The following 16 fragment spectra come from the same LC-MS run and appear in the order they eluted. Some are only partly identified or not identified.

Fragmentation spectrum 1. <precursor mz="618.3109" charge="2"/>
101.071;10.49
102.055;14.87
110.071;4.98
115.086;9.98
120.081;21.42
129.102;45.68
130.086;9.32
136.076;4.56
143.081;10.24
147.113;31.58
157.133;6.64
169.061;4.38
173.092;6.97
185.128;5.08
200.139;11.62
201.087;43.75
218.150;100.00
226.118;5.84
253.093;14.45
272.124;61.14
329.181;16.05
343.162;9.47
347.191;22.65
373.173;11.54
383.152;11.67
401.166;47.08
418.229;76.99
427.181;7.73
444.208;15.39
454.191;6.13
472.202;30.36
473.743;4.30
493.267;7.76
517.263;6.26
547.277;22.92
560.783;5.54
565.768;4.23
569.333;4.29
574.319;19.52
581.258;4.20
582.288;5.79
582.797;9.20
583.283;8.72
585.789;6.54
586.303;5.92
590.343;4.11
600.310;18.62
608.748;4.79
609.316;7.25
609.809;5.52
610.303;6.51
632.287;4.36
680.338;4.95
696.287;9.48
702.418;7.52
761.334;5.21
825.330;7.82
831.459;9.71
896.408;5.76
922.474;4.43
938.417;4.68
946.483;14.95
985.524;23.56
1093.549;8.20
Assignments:
y1	147.113
y5	574.319
y6	702.418
y7	831.459
y8	946.483
y8^2+	473.743
y9	1093.549
y9^2+	547.277
y10^2+	582.797
b2	143.081
y1-18	129.102
y1-17	130.086
a2	115.086
prec-18^2+	609.316
prec-17^2+	609.809
int DEK	373.173
imm. Q	101.071
imm. E	102.055
imm. F	120.081
Rank 1: AAFDEKPQTTK
Match probability: 0.90
Modifications: none
Chemical formula: C54H86N14O19
Precursor error: -9.8 ppm
Bond coverage: 7 of 10
Precursor neutral mass: 1234.607 Da

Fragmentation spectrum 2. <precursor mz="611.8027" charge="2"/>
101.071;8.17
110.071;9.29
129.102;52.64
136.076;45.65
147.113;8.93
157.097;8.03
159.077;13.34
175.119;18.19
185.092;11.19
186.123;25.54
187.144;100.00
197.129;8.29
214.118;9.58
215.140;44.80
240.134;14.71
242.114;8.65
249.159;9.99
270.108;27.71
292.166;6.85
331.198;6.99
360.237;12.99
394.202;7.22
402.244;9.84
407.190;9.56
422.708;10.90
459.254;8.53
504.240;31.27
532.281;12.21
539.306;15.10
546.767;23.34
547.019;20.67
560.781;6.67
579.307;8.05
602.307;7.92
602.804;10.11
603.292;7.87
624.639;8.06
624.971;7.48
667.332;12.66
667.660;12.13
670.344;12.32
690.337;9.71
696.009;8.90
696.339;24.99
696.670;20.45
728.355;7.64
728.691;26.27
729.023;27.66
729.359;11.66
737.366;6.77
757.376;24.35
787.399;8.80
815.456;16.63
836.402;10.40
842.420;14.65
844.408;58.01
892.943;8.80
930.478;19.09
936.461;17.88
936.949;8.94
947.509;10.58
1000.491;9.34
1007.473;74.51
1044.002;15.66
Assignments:
y1	175.119
y3	402.244
y4	539.306
y5	670.344
y6	757.376
y7	844.408
y7^2+	422.708
y8	1007.473
y8^2+	504.240
y9^2+	560.781
b2	215.140
b2-18	197.129
a2	187.144
imm. H	110.071
imm. Y	136.076
Rank 1: TLYSSMHNIR picked at isotope +1
Match probability: 0.90
Modifications: none
Chemical formula: C52H84N16O16S
Bond coverage: 8 of 9
From protein: Alanine dehydrogenase (ald, A0A6N2W618)
Precursor neutral mass: 1221.591 Da (M+1 peak)

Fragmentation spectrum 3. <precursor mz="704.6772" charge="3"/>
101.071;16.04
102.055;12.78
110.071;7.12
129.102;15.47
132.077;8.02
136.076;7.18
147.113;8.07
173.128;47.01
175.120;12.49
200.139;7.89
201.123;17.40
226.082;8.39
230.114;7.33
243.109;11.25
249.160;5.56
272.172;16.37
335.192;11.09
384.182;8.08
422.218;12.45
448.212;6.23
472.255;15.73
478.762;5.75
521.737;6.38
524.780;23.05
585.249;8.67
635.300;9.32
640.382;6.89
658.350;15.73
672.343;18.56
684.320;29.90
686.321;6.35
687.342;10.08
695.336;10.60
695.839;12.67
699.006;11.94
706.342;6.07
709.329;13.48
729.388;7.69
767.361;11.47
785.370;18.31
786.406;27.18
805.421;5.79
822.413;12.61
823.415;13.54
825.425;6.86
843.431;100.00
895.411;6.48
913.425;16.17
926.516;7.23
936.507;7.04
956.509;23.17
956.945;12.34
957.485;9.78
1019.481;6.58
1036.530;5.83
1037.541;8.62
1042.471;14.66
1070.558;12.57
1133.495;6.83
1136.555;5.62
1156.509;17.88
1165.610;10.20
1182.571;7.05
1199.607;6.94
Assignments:
y1	147.113
y3	335.192
y4	472.255
y6	658.350
y7	729.388
y8	786.406
y9	843.431
y9^2+	422.218
y10	956.509
y10^2+	478.762
y11	1070.558
y12	1199.607
b2	201.123
b6	585.249
b7	684.320
b8	785.370
b9	913.425
b10	1042.471
b11	1156.509
y1-18	129.102
y9-18	825.425
y12-17	1182.571
y14-17^2+	706.342
b8-18	767.361
b9-18	895.411
a2	173.128
prec-17^3+	699.006
int TQ	230.114
imm. Q	101.071
imm. E	102.055
imm. H	110.071
Rank 1: TVTGED[-18.0106]VTQENLGGASVHSTK
Match probability: 0.35
Other possibilities: TVT[-18.0106]GEDVTQENLGGASVHSTK [0.20]; TVTGE[-18.0106]DVTQENLGGASVHSTK [0.20]; TVTGEDVT[-18.0106]QENLGGASVHSTK [0.15]
Localization is not certain.
Precursor neutral mass: 2111.010 Da

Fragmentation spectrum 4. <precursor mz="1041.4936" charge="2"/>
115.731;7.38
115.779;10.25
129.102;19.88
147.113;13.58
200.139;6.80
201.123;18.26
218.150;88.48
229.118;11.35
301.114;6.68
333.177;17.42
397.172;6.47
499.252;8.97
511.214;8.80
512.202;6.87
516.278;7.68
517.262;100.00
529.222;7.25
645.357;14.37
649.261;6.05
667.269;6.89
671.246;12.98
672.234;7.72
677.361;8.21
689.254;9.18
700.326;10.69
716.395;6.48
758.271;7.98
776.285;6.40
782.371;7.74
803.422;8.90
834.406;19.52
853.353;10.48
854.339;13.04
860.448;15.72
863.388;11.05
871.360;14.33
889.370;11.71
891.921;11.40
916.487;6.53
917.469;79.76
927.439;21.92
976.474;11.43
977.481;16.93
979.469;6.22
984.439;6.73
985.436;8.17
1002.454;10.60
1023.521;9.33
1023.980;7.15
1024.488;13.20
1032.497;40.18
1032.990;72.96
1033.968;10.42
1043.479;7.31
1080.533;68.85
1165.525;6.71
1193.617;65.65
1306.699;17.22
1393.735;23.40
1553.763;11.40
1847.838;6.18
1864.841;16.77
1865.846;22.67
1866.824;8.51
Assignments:
y1	147.113
y2	218.150
y3	333.177
y5	517.262
y6	645.357
y7	716.395
y8	803.422
y9	860.448
y10	917.469
y11	1080.533
y12	1193.617
y13	1306.699
y14	1393.735
y15	1553.763
y16^2+	834.406
y17^2+	891.921
y18^2+	927.439
b2	229.118
b5	529.222
b6	689.254
b7	776.285
b8	889.370
b9	1002.454
b10	1165.525
b18	1864.841
y1-18	129.102
y2-18	200.139
y5-18	499.252
b4-18	397.172
b5-18	511.214
b5-17	512.202
b6-18	671.246
b6-17	672.234
b7-18	758.271
b8-18	871.360
b9-18	984.439
b9-17	985.436
a2	201.123
prec-18^2+	1032.497
prec-17^2+	1032.990
int ADN	301.114
b18 M+1	1865.846
Rank 1: EVADNC[+57.0215]SILYGGSAKPSN[+0.9840]AK
Match probability: 0.99
Modifications: carbamidomethylation on C6 and deamidation on N18
Chemical formula: C87H140N24O33S
Precursor error: -0.4 ppm
Bond coverage: 17 of 19
From protein: Triosephosphate isomerase (tpiA, A0A139LST5)
Precursor neutral mass: 2080.973 Da

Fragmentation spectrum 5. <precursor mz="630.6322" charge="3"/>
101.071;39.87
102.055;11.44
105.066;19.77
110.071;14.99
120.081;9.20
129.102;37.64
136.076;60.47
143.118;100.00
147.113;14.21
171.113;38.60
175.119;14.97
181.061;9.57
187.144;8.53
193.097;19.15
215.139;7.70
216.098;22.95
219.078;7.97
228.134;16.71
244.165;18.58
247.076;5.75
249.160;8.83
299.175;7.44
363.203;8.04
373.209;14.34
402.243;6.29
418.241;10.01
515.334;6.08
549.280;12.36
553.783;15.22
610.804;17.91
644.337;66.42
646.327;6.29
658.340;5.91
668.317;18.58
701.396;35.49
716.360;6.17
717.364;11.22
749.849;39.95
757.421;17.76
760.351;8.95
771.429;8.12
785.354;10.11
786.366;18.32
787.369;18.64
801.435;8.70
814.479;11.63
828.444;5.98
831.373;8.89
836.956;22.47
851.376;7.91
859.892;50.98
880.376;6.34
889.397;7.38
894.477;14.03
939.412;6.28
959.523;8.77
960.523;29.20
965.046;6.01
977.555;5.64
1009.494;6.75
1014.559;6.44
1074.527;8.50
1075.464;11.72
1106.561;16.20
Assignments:
y1	175.119
y4	418.241
y6	644.337
y7	757.421
y8	894.477
y10	1106.561
y10^2+	553.783
y11^2+	610.804
y12^2+	668.317
y13^2+	749.849
y14^2+	831.373
y15^2+	859.892
b2	171.113
b3	228.134
b8	880.376
y15-17^2+	851.376
a2	143.118
imm. E	102.055
imm. H	110.071
imm. Y	136.076
Rank 1: GLGYYDNPDHLPEGVSR picked at isotope +1
Match probability: 0.99
Modifications: none
Chemical formula: C83H121N23O28
Bond coverage: 12 of 16
Precursor neutral mass: 1888.875 Da (M+1 peak)

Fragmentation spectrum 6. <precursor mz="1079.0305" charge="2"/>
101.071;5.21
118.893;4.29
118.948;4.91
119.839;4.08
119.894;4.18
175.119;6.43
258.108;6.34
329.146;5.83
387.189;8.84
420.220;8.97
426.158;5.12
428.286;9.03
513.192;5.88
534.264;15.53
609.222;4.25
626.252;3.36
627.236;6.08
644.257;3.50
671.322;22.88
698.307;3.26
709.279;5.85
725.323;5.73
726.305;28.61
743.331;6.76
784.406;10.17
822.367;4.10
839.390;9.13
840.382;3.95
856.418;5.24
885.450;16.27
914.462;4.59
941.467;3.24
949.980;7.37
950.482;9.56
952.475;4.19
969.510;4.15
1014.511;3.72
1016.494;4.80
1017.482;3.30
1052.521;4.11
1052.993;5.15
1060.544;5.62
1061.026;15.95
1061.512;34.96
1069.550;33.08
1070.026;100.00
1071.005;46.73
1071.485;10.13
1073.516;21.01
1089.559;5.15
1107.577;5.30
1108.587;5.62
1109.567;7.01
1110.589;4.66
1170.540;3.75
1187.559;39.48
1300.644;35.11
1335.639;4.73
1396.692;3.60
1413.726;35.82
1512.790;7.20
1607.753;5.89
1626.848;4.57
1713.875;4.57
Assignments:
y1	175.119
y4	420.220
y5	534.264
y6	671.322
y7	784.406
y8	885.450
y9	1016.494
y10	1073.516
y11	1187.559
y12	1300.644
y13	1413.726
y14	1512.790
y15	1626.848
y16	1713.875
y17^2+	914.462
y18^2+	949.980
y19^2+	1014.511
b2	258.108
b3	329.146
b6	644.257
b7	743.331
b8	856.418
b9	969.510
y11-17	1170.540
y13-17	1396.692
y18-17^2+	941.467
b4-17	426.158
b5-17	513.192
b6-18	626.252
b6-17	627.236
b7-18	725.323
b7-17	726.305
b8-17	839.390
b9-17	952.475
a1	101.071
prec-17^2+	1070.026
y18^2+ M+1	950.482
Rank 1: QEANSNVLLNGMTLHNGTSR picked at isotope +1
Match probability: 0.99
Modifications: none
Chemical formula: C87H146N30O32S
Bond coverage: 17 of 19
Precursor neutral mass: 2156.046 Da (M+1 peak)

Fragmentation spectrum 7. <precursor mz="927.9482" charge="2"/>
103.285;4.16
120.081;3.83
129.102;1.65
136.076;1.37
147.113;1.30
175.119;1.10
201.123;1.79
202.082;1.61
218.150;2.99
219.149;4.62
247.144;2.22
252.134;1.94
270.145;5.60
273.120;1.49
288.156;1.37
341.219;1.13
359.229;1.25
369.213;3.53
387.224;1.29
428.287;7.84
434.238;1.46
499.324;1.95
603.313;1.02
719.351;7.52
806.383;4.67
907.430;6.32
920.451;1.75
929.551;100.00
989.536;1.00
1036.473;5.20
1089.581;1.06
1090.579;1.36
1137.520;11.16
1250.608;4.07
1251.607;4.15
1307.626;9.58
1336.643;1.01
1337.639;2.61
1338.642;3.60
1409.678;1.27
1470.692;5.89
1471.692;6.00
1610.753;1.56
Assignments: none made
Rank 1: not identified
Precursor neutral mass: 1853.882 Da

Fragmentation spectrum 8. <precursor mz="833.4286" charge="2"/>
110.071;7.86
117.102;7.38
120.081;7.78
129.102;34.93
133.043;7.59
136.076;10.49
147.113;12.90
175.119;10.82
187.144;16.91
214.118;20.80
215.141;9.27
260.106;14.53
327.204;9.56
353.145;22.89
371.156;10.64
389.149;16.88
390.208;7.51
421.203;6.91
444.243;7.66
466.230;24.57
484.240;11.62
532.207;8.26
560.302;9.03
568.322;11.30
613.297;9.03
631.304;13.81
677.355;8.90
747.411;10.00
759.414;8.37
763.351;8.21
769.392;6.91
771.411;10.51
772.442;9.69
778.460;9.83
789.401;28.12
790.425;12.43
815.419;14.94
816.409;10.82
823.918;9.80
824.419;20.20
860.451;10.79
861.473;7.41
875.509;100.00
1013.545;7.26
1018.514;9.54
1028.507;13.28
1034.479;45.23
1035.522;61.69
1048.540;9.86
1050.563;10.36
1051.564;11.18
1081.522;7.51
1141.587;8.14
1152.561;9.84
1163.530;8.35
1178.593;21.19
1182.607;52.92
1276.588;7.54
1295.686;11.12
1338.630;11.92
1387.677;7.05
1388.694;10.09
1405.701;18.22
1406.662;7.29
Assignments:
y1	147.113
y5	568.322
y7	778.460
y8	875.509
y9	1035.522
y10	1182.607
y11	1295.686
y13^2+	747.411
b4	371.156
b5	484.240
b6	631.304
y1-18	129.102
y9-17	1018.514
b4-18	353.145
b5-18	466.230
b6-18	613.297
b10-17	1081.522
prec-18^2+	824.419
int TL-28	187.144
int TL	215.141
imm. H	110.071
imm. F	120.081
imm. C(cam)	133.043
Rank 1: N[+0.9840]GPTLFC[+57.0215]PPIGHVQK
Match probability: 0.98
Modifications: deamidation on N1 and carbamidomethylation on C7
Chemical formula: C75H116N20O21S
Precursor error: +4.9 ppm
Bond coverage: 8 of 14
Precursor neutral mass: 1664.843 Da

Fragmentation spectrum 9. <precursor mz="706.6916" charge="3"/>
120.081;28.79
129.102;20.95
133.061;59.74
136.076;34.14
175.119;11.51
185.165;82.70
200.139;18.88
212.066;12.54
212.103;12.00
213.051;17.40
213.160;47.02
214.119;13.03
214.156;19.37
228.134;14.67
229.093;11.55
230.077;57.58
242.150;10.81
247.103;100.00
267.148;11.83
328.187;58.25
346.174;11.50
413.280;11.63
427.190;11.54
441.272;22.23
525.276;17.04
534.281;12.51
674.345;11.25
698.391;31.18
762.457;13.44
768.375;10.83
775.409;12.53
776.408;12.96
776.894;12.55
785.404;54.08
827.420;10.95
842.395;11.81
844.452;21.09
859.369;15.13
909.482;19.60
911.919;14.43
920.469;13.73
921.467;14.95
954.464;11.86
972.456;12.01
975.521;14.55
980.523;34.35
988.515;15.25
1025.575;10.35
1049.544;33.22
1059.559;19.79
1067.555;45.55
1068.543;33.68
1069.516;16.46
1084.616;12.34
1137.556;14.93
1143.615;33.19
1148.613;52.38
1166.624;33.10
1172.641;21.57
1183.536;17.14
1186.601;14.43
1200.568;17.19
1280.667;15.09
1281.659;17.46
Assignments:
y1	175.119
y6	775.409
y8	975.521
y10	1143.615
y14^2+	785.404
y14-17^2+	776.894
imm. F	120.081
imm. Y	136.076
Rank 1: IGTYNPNTNPATVDLKFD[-18.0106]R
Match probability: 0.20
Other possibilities: IGTYNPNTNPATVD[-18.0106]LKFDR [0.20]
Localization is not certain.
Precursor neutral mass: 2117.053 Da

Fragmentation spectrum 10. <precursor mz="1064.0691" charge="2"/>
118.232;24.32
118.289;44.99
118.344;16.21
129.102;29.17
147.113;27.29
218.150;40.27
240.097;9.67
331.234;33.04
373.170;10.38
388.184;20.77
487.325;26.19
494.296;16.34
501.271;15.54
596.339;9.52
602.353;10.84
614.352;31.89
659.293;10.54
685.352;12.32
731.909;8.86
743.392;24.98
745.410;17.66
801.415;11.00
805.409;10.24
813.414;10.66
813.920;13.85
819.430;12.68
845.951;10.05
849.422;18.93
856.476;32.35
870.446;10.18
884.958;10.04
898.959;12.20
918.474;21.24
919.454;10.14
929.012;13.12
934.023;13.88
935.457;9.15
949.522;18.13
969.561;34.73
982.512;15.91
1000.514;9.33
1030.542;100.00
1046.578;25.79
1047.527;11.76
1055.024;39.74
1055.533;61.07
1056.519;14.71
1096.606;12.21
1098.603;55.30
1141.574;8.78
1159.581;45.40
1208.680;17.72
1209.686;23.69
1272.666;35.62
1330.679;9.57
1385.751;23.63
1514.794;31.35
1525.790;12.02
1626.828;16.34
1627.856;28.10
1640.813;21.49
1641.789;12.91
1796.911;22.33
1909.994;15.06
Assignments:
y1	147.113
y2	218.150
y3	331.234
y5	487.325
y6	602.353
y9	919.454
y17^2+	934.023
b5	659.293
b8	982.512
b10	1208.680
b13	1525.790
b14	1640.813
b15^2+	849.422
b16	1796.911
b16^2+	898.959
b17	1909.994
y1-18	129.102
b10-17^2+	596.339
prec-17^2+	1055.533
b10 M+1	1209.686
Rank 1: MENQRPLILISN[+0.9840]DDGVIAK
Match probability: 0.90
Modifications: deamidation on N12
Chemical formula: C91H155N25O31S
Precursor error: +9.2 ppm
Bond coverage: 10 of 18
From protein: 5'-nucleotidase SurE (surE, A0A3E4KSM7)
Precursor neutral mass: 2126.124 Da

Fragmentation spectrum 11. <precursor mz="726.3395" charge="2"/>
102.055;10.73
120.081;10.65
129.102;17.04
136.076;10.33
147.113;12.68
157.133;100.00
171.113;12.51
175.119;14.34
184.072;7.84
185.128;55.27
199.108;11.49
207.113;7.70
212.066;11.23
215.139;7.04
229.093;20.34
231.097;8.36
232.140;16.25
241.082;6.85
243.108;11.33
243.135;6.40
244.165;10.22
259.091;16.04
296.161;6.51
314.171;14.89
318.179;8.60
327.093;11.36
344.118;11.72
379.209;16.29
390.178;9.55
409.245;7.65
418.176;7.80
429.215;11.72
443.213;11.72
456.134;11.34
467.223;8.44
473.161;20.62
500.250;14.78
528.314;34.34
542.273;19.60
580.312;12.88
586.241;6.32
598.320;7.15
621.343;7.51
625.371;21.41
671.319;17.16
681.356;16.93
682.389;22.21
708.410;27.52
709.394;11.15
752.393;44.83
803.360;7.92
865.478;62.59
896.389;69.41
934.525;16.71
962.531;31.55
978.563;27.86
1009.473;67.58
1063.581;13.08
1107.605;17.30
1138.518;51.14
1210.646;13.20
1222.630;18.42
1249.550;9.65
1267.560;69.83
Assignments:
y1	175.119
y2	232.140
y3	379.209
y4	542.273
y5	671.319
y8	896.389
y9	1009.473
y10	1138.518
y11	1267.560
b2	185.128
b3	314.171
b4	443.213
y11-18	1249.550
b3-18	296.161
a2	157.133
int IE-28	215.139
int EE-28	231.097
int EE-18	241.082
int IE	243.135
int EE	259.091
imm. E	102.055
imm. F	120.081
imm. Y	136.076
Rank 1: AIEELD[-18.0106]GAEYFGR
Match probability: 0.80
Other possibilities: AIEELDGAE[-18.0106]YFGR [0.05]
Localization is not certain.
Precursor neutral mass: 1450.664 Da

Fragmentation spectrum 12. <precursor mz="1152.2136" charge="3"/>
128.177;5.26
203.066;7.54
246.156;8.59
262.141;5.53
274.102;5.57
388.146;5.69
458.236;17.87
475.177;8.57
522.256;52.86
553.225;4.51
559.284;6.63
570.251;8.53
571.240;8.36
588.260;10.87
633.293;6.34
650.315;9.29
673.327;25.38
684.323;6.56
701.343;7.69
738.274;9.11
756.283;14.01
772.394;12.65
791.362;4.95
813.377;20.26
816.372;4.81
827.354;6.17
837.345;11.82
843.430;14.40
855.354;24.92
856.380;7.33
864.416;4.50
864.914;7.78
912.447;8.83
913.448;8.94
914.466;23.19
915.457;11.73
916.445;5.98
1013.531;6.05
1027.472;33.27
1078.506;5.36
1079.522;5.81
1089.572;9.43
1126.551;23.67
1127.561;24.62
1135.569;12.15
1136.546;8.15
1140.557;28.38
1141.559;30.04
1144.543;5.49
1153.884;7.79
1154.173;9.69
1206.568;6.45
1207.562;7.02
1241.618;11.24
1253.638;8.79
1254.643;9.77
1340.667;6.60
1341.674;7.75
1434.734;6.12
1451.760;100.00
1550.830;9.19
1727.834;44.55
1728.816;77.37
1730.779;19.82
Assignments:
y2	262.141
y4	522.256
y5	650.315
y6	813.377
y7	912.447
y8	1027.472
y9	1140.557
y10	1253.638
y11	1340.667
y15^2+	864.416
y5-17	633.293
int SDA	274.102
int SDAN	388.146
y15^2+ M+1	864.914
y7 M+1	913.448
y9 M+1	1141.559
y10 M+1	1254.643
y11 M+1	1341.674
Rank 1: FYVHYHDSIC[+57.0215]LYKSDANSLIDVYQPYDK picked at isotope +1
Match probability: 0.85
Modifications: carbamidomethylation on C10
Chemical formula: C159H225N37O48S
Bond coverage: 10 of 27
Precursor neutral mass: 3453.619 Da (M+1 peak)

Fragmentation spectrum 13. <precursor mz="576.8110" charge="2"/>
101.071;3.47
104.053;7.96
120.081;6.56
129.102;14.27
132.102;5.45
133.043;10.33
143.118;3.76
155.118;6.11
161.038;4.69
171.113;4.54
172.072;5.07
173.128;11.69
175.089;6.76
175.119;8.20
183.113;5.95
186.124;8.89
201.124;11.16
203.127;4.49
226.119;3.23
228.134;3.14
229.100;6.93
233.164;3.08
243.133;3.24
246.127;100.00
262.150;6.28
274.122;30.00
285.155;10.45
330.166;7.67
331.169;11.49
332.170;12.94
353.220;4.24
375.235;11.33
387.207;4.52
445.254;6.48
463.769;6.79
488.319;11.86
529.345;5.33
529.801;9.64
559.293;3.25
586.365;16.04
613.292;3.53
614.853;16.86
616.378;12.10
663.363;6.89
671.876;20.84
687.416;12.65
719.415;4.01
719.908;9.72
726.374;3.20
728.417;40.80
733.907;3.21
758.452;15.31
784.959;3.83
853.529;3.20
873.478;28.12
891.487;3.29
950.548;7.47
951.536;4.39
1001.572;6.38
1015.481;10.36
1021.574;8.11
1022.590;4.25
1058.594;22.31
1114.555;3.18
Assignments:
y1	175.119
y5	529.345
y6	586.365
y9	853.529
y10	950.548
y11	1021.574
a2	175.089
imm. M	104.053
Rank 1: MAD[-18.0106]GPLGGLLAR
Match probability: 0.40
Precursor neutral mass: 1151.607 Da

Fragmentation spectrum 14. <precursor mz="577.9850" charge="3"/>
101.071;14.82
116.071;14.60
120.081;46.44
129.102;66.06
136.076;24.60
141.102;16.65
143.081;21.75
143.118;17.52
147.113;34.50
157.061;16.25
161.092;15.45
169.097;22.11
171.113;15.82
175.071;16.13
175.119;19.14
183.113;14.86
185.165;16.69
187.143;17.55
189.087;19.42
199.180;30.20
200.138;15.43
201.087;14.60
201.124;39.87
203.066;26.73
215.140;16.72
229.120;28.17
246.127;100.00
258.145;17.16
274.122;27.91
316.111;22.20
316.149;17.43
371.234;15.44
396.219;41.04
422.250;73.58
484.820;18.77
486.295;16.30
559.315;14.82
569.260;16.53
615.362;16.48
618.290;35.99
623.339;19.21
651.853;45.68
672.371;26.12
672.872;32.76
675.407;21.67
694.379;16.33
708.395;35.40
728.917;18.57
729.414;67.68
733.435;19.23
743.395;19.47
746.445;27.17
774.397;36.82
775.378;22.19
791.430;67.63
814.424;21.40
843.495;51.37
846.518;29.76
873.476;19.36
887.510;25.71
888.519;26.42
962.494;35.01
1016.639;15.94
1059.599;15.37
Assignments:
y1	147.113
y7	675.407
y8	746.445
y9	843.495
y9^2+	422.250
b2	143.081
b8	775.378
y1-18	129.102
y8-17	729.414
int VTG	258.145
imm. F	120.081
Rank 1: AALGEEFGLPAGTLVTGK picked at isotope +1
Match probability: 0.80
Precursor neutral mass: 1730.933 Da (M+1 peak)

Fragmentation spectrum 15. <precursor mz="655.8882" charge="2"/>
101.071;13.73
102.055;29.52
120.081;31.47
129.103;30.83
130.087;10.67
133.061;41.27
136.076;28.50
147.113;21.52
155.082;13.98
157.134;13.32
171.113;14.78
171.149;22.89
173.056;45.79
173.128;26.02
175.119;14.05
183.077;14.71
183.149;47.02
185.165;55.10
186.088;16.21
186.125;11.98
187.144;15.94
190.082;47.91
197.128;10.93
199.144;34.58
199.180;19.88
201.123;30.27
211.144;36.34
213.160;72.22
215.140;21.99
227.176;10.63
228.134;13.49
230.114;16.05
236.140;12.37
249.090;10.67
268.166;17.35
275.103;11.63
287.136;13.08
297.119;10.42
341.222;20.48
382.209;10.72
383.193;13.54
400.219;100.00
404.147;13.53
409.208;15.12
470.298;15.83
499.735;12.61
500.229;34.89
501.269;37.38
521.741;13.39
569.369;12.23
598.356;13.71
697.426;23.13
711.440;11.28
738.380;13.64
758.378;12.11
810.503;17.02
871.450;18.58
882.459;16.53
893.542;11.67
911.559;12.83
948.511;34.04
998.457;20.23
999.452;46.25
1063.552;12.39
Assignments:
y1	133.061
y2	190.082
y4	400.219
y5	501.269
b2	199.144
b6	569.369
b8	697.426
b9	810.503
b10	911.559
y2-17	173.056
y4-18	382.209
y4-17	383.193
b10-18	893.542
a2	171.149
int GLG	228.134
int PIG	268.166
Rank 1: VVVTGLGAITPIGN
Match probability: 0.95
Modifications: none
Chemical formula: C59H103N15O18
Precursor error: +1.0 ppm
Bond coverage: 7 of 13
Precursor neutral mass: 1309.762 Da

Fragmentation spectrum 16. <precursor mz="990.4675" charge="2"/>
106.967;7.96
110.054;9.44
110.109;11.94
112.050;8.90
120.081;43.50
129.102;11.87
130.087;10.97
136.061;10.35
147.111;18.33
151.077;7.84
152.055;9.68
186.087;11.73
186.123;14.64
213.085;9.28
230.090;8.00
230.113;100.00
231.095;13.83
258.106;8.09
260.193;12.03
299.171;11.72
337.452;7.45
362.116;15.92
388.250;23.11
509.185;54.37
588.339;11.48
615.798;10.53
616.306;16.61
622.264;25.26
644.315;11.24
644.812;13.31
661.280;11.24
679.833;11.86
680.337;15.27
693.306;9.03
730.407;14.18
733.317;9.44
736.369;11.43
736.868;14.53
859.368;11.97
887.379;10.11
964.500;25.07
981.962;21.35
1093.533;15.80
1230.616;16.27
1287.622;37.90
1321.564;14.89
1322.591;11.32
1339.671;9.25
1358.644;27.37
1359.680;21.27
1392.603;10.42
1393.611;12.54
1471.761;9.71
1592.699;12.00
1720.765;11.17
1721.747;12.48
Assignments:
y1	147.111
y2	260.193
y4	388.250
y6	588.339
y8	730.407
y10	964.500
y11	1093.533
y12	1230.616
y12^2+	615.798
y13	1287.622
y13^2+	644.315
y14	1358.644
y14^2+	679.833
y15	1471.761
y15^2+	736.369
b3	362.116
b4	509.185
b5	622.264
b6	693.306
b8	887.379
b12	1321.564
b12^2+	661.280
b13	1392.603
b15	1592.699
b17	1720.765
y1-18	129.102
y1-17	130.087
prec-17^2+	981.962
int AEG	258.106
imm. F	120.081
y13^2+ M+1	644.812
y14^2+ M+1	680.337
y15^2+ M+1	736.868
b13 M+1	1393.611
Rank 1: C[+39.9949]FAFLAGHESFAAAEGAIK
Match probability: 0.70
Precursor neutral mass: 1978.920 Da

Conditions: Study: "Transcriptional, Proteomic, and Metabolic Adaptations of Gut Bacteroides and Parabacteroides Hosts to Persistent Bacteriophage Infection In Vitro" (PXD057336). Digestion: trypsin. Precursors were fragmented using HCD; instrument: Orbitrap Exploris 480.